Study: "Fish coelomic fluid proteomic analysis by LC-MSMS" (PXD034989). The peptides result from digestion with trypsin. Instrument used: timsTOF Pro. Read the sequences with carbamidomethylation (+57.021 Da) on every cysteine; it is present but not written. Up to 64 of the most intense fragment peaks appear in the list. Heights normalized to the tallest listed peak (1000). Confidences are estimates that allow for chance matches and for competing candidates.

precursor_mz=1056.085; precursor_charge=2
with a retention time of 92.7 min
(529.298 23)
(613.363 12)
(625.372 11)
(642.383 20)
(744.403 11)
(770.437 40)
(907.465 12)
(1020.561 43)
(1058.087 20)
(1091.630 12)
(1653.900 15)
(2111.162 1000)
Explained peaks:
- 613.363: y5
- 744.403: y6
- 907.465: y7
- 1020.561: y8
- 1653.900: y15
- 529.298: b6
- 642.383: b7
- 770.437: b9
- 1091.630: b12
- 2111.162: precursor
Peptide: STVVAALGALHALYMPLEVR
Chance of being right: 0.90
Mods: none
Calculated mass: 2110.1609 Da
Bond coverage: 8 of 19
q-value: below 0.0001
Order taken from the database: S1-A5, G8-A9, L10-A12, P16-R20